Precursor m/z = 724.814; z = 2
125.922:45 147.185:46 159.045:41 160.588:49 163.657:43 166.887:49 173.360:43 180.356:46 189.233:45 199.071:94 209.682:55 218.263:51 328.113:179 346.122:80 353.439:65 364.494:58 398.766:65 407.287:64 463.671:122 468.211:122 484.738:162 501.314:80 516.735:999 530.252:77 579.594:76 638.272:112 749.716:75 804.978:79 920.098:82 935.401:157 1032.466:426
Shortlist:
  DTEAPPGGVDDM[Oxidation]TK, probability 60%
Ion assignments: 199.071 -> b2-H2O, 328.113 -> b3-H2O, 346.122 -> b3, 468.211 -> y9++, 484.738 -> y10-CH4SO++, 516.735 -> y10++, 935.401 -> y9, 1032.466 -> y10

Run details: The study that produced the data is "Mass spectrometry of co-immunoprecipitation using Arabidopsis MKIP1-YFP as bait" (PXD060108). The biological source of the sample is Arabidopsis thaliana. Sample details: strain: Col-0; extract: anti-YFP co-immunoprecipitate. The digestion used trypsin. Spectra from Q Exactive. Charge deconvolution was applied to those fragments whose charge was readable.